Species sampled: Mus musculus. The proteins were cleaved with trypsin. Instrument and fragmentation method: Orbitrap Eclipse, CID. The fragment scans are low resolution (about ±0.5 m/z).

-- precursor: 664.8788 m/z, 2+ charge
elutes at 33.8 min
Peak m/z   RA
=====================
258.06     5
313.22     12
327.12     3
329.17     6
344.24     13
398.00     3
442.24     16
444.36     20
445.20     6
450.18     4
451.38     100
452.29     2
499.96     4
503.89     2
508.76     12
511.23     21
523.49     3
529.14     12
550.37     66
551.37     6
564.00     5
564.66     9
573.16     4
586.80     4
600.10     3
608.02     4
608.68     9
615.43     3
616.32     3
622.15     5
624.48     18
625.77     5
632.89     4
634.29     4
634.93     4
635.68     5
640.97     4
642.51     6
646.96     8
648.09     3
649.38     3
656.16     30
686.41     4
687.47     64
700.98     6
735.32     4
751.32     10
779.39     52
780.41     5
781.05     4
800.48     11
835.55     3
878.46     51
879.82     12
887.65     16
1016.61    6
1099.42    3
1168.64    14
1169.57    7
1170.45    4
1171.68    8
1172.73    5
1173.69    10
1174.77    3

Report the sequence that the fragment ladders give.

The precursor has m/z 664.8788 and charge 2+, which gives a neutral mass of 1327.743 Da.

y series read C-terminus first; origin at water plus a proton (19.018):
y1 451.38: +432.36 = K(+304.21)
y2 550.37: +98.99 = V
y3 687.47: +137.10 = H
y4 800.48: +113.01 = L/I
y5 887.65: +87.17 = S
y6 1016.61: +128.96 = E
How far from the last y ion to MH+? 312.14 = a mass that would fit R + R

Reading the b ions from the N-terminus, with a proton (1.007) as the start:
b? 313.22: +312.21 = a mass that would fit R + R
b? 442.24: +129.02 = E
b? 529.14: +86.90 = S
b? 779.39: +250.25 = a gap (could be H + L/I, or S + Y, in either order)
b? 878.46: +99.07 = V
What is left from the last b ion to MH+ less water: 432.28 = K(+304.21)

These singly charged ions give only part of the sequence: <gap 312.21>ESLHVK(+304.21). I and L are not distinguished.

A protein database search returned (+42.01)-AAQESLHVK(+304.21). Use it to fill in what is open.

Gap 312.21 -> (+42.01)-AAQ (312.143)
The whole peptide comes to 1327.742 Da, against 1327.743 measured.

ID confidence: secure, 99%
What each peak is: b3+ (313.22) | b4+ (442.24) | y5++ (444.36) | y1+ (451.38) | y1+ isotope (452.29) | y6++ (508.76) | b5-H2O+ (511.23) | b5+ (529.14) | y2+ (550.37) | y2+ isotope (551.37) | y8++ (608.68) | prec-H2O++ (656.16) | y3+ (687.47) | b7+ (779.39) | b7+ isotope (780.41) | y4+ (800.48) | b8+ (878.46) | y5+ (887.65) | y6+ (1016.61)